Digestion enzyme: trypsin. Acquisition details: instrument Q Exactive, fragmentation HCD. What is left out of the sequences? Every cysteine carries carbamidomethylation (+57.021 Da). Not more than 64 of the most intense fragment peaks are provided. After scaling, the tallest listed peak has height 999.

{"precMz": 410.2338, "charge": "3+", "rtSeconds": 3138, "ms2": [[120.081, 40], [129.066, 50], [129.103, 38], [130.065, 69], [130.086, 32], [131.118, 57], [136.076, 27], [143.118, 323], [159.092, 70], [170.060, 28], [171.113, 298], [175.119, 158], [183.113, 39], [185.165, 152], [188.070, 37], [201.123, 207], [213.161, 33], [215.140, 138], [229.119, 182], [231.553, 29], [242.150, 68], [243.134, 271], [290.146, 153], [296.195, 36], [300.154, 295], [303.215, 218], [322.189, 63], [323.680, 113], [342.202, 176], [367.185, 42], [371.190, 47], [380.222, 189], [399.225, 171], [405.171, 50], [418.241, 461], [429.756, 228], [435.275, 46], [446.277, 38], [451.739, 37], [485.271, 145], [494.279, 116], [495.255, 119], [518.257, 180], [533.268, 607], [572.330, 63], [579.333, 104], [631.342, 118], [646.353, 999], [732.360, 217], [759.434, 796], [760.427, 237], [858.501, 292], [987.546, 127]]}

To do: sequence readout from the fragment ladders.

Neutral precursor mass: 1227.680 Da, from m/z 410.2338 at charge 3+.

Start at 19.018 (water plus a proton) and follow the y series from the C-terminus:
y2 303.215: +284.197 = maybe K + R; order not shown
y3 418.241: +115.026 = D
y4 533.268: +115.027 = D
y5 646.353: +113.085 = L/I
y6 759.434: +113.081 = L/I
y7 858.501: +99.067 = V
y8 987.546: +129.045 = E
From the last y ion up to MH+: 241.14 = maybe L/I + Q; order not shown

b series, read from the N-terminus, beginning at a proton (1.007):
b? 129.066: +128.059 = maybe Q, or A + G; order not shown
b? 242.150: +113.084 = L/I
b? 371.190: +129.040 = E

So far the sequence reads <gap 128.059>LEVLLDD<gap 284.197>, with masses in place of the unread parts. L stands for leucine or isoleucine, which have the same mass.

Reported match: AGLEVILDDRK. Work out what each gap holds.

AG weighs 128.059, for the gap of 128.059.
RK weighs 284.196, for the gap of 284.197.
The peptide's calculated mass is 1227.682 Da.

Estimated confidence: 0.99
Explained peaks: 129.066 -> b2+, 129.103 -> y1-H2O+, 130.086 -> y1-NH3+, 143.118 -> int GL-CO, 171.113 -> int GL, 185.165 -> int VI-CO, 201.123 -> int EV-CO, 213.161 -> int VI, 215.140 -> int LE-CO, 229.119 -> int EV, 242.150 -> b3+, 243.134 -> int LE, 300.154 -> int GLE, 303.215 -> y2+, 323.680 -> y5++, 342.202 -> int LEV, 371.190 -> b4+, 380.222 -> y6++, 399.225 -> int GLEV, 418.241 -> y3+, 429.756 -> y7++, 485.271 -> y8-H2O++, 494.279 -> y8++, 533.268 -> y4+, 579.333 -> y10++, 646.353 -> y5+, 759.434 -> y6+, 858.501 -> y7+, 987.546 -> y8+